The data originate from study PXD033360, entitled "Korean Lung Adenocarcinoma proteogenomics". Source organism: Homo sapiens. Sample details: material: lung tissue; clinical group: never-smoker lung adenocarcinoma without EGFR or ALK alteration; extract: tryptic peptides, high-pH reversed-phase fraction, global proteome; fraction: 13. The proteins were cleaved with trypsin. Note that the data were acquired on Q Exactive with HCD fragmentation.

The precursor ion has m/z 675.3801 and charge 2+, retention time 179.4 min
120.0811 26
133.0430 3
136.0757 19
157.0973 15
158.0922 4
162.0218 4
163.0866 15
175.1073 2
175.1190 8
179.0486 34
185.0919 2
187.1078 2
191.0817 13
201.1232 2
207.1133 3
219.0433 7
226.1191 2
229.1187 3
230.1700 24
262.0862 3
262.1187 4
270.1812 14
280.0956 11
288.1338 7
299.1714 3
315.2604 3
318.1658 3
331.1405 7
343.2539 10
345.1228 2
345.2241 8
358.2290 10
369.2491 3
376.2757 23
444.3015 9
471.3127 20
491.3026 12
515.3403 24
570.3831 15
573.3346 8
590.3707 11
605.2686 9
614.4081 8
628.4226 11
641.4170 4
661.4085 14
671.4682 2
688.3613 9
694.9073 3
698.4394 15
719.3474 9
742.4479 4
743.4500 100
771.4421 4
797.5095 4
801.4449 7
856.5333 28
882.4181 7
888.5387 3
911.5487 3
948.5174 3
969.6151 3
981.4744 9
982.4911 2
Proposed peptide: [+229.1629]-LTAIDILTTC[+57.0215], probability 99%
PTMs: a TMT 6/10/11-plex tag on the N-terminus and carbamidomethylation on C10
Chemical formula: C56[13C]4H105N12[15N]O19S
Theoretical neutral mass: 1348.7475 Da
Precursor mass error: -1.4 ppm
Bond coverage: 9 of 9
Protein match: U5 small nuclear ribonucleoprotein 200 kDa helicase (SNRNP200, O75643)
Termini: one end was not made by the enzyme
Order taken from the database: none
Fragment ions:
120.0811 26 ?
133.0430 3 immonium C(cam)
136.0757 19 ?
157.0973 15 ?
158.0922 4 ?
162.0218 4 ?
163.0866 15 ?
175.1073 2 ?
175.1190 8 ?
179.0486 34 y1
185.0919 2 ?
187.1078 2 ?
191.0817 13 ?
201.1232 2 ?
207.1133 3 ?
219.0433 7 ?
226.1191 2 ?
229.1187 3 ?
230.1700 24 whole tag
262.0862 3 y2-H2O
262.1187 4 ?
270.1812 14 ?
280.0956 11 y2
288.1338 7 ?
299.1714 3 ?
315.2604 3 a1
318.1658 3 ?
331.1405 7 ?
343.2539 10 b1
345.1228 2 ?
345.2241 8 ?
358.2290 10 ?
369.2491 3 ?
376.2757 23 ?
444.3015 9 b2
471.3127 20 ?
491.3026 12 ?
515.3403 24 b3
570.3831 15 ?
573.3346 8 ?
590.3707 11 ?
605.2686 9 ?
614.4081 8 ?
628.4226 11 b4
641.4170 4 ?
661.4085 14 ?
671.4682 2 ?
688.3613 9 ?
694.9073 3 ?
698.4394 15 ?
719.3474 9 ?
742.4479 4 ?
743.4500 100 b5
771.4421 4 ?
797.5095 4 ?
801.4449 7 ?
856.5333 28 b6
882.4181 7 ?
888.5387 3 ?
911.5487 3 ?
948.5174 3 ?
969.6151 3 b7
981.4744 9 ?
982.4911 2 ?